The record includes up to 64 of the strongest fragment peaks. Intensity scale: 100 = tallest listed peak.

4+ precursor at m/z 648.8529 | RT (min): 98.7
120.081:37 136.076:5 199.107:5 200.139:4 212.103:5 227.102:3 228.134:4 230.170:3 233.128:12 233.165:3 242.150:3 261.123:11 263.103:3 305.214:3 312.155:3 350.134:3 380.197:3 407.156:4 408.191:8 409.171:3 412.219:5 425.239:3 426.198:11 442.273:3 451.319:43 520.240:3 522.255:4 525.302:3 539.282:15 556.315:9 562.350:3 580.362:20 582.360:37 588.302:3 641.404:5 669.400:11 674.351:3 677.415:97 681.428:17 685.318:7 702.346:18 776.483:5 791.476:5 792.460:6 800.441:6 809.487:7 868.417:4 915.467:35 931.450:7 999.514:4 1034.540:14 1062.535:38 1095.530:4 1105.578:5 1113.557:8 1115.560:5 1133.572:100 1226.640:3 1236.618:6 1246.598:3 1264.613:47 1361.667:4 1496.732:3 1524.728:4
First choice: NPDVLYPSLNIGSFDLAVPEK[TMTpro]
Match probability: 0.99
Lower-ranked matches: none found
Elemental formula: C113[13C]7H187N25[15N]2O36 | Calculated monoisotopic mass: 2591.3808 Da | Error: +0.7 ppm | Bonds covered: 11 of 20 | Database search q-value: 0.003 | Residues whose order the peaks leave open: N1-P2, D3-V4, P7-L9, G12-A17
Interpreted peaks:
* 451.319 = y1
* 580.362 = y2
* 677.415 = y3
* 776.483 = y4
* 212.103 = b2
* 426.198 = b4
* 539.282 = b5
* 702.346 = b6
* 999.514 = b9
* 1113.557 = b10
* 1226.640 = b11
* 562.350 = y2-H2O
* 408.191 = b4-H2O
* 409.171 = b4-NH3
* 522.255 = b5-NH3
* 685.318 = b6-NH3
* 868.417 = b8-H2O
* 674.351 = a6
* 312.155 = internal PDV
* 350.134 = internal SFD
* 407.156 = internal GSFD
* 412.219 = internal PSLN
* 425.239 = internal PDVL
* 525.302 = internal PSLNI
* 588.302 = internal PDVLY
* 120.081 = immonium F
* 136.076 = immonium Y
* 305.214 = whole tag

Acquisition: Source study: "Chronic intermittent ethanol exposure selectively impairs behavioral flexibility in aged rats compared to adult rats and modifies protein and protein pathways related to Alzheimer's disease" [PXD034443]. The sample analysed here came from Rattus norvegicus. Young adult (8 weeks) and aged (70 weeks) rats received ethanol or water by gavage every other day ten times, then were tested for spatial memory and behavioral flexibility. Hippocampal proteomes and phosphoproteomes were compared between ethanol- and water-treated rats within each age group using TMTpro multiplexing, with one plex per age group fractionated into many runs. Recorded for this sample: material: hippocampus; time: young adult (8 weeks old at start); tmt mix: ethanol gavage and water gavage rats; fraction: 24. Protein cleavage by trypsin. The data come from Q Exactive HF.